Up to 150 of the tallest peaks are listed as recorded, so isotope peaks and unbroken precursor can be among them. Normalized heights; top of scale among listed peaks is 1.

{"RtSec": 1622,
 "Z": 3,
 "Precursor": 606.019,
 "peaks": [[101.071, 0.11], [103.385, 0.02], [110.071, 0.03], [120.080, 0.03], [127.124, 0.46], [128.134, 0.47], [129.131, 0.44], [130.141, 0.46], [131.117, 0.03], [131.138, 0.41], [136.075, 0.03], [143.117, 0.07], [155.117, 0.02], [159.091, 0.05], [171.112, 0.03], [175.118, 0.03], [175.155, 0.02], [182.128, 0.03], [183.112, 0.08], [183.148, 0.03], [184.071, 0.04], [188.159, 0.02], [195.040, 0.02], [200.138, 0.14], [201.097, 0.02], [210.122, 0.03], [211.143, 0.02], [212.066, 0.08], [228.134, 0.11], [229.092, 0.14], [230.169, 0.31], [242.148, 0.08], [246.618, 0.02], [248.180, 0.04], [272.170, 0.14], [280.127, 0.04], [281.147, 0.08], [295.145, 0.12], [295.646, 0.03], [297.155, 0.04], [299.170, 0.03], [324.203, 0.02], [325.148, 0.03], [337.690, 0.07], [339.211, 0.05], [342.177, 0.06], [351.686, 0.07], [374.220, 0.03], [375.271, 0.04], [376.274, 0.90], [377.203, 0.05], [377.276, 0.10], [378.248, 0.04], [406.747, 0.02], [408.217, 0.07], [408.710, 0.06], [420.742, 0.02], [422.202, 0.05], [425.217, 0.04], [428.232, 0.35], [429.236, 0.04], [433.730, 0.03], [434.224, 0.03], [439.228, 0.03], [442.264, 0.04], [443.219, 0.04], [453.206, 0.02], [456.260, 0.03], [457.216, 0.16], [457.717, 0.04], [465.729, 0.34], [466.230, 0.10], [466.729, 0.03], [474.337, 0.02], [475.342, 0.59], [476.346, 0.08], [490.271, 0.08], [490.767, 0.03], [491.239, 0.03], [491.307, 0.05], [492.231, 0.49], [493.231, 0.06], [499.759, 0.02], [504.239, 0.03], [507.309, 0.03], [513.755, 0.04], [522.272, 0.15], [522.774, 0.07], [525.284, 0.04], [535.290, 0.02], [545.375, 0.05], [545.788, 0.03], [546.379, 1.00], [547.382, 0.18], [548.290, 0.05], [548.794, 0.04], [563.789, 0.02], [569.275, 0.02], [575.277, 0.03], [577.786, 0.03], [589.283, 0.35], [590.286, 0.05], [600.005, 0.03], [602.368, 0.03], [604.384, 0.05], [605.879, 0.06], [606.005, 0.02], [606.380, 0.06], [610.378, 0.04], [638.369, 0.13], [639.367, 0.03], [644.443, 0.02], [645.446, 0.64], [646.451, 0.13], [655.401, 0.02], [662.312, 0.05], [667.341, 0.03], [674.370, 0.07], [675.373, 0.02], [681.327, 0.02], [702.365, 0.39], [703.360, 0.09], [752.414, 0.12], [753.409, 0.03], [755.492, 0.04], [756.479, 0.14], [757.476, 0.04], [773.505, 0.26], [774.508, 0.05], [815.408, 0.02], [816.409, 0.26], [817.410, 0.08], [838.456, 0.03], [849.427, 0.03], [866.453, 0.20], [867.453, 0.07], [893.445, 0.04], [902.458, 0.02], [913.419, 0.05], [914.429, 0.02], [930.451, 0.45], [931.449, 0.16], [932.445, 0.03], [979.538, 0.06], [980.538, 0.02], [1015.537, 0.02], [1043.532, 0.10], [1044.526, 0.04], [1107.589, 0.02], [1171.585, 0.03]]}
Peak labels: 376.27: y1 +K(+229.16), 475.34: y2 +V, 546.38: y3 +A, 645.45: y4 +V, 773.51: y5 +Q, 377.20: b1 +(+229.16)-M(+15.99), 492.23: b2 +D, 589.28: b3 +P, 702.37: b4 +L, 816.41: b5 +N, 930.45: b6 +N, 1043.53: b7 +L, 1171.59: b8 +Q, 756.48: y5-NH3, 428.23: b2-CH4SO, 525.28: b3-CH4SO, 638.37: b4-CH4SO, 752.41: b5-CH4SO, 866.45: b6-CH4SO, 913.42: b6-NH3, 979.54: b7-CH4SO, 1107.59: b8-CH4SO, 674.37: a4, 902.46: a6, 1015.54: a7, 143.12: internal-VA-CO, 171.11: internal-VA, 183.15: internal-PL-CO, 200.14: internal-LN-CO, 201.10: internal-NN-CO, 211.14: internal-PL, 228.13: internal-LN, 229.09: internal-NN, 242.15: internal-LQ, 299.17: internal-QVA, 342.18: internal-LNN, 439.23: internal-PLNN, 101.07: Imm-Q, 230.17: whole tag, 127.12: tag reporter, 128.13: tag reporter, 129.13: tag reporter, 130.14: tag reporter, 131.14: tag reporter, 377.28: y1 13C, 429.24: b2-CH4SO 13C, 476.35: y2 13C, 493.23: b2 13C, 547.38: y3 13C, 590.29: b3 13C, 639.37: b4-CH4SO 13C, 646.45: y4 13C, 675.37: a4 13C, 757.48: y5-NH3 13C, 774.51: y5 13C, 817.41: b5 13C, 867.45: b6-CH4SO 13C, 914.43: b6-NH3 13C, 931.45: b6 13C, 932.45: b6 13C2, 980.54: b7-CH4SO 13C
Hits:
1. (+229.16)-M(+15.99)DPLNNLQVAVK(+229.16)	99%
Elemental formula: C74[13C]8H140N18[15N]2O23S
Theoretical neutral mass: 1815.0330 Da
Protein match: AP complex subunit beta (AP1B1, A0A8V0X519)
Protein positions: 815-826
Species: Gallus gallus

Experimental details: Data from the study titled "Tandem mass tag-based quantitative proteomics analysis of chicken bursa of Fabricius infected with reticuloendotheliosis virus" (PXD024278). The origin of the sample is Gallus gallus. Sample conditions: strain: specific-pathogen-free chicken; material: bursa of Fabricius; fraction: 5. The digestion used trypsin. The measurements used Q Exactive Plus as the mass spectrometer and HCD for fragmentation.